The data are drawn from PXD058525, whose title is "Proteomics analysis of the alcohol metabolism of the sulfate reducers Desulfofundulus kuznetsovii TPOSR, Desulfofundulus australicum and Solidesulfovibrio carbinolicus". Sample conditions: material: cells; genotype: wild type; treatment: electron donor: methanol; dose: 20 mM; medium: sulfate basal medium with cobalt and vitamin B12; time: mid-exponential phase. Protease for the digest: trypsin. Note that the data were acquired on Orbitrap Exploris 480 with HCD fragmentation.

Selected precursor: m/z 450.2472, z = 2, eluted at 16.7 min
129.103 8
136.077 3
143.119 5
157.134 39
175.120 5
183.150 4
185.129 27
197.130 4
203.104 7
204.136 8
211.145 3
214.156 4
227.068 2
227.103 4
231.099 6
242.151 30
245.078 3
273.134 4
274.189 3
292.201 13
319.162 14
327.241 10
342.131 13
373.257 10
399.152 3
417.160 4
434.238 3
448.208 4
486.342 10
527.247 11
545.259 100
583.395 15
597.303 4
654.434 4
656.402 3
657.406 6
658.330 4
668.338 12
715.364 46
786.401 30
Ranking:
#1 LAGLPEDGK - high
Molecular formula: C39H66N10O14 | Bonds covered: 7 of 8 | Protein match: DNA-directed RNA polymerase subunit beta (rpoB, A0A4P6HLU9)
Annotation:
ion	m/z
y1-H2O	129.103
a2	157.134
int. LP-CO	183.150
b2	185.129
y2	204.136
int. LP	211.145
a3	214.156
int. ED-H2O	227.068
int. PE	227.103
b3	242.151
int. ED	245.078
y5^2+	273.134
y3	319.162
int. PED	342.131
int. PEDG	399.152
y4	448.208
y5-H2O	527.247
y5	545.259
y7	715.364
y8	786.401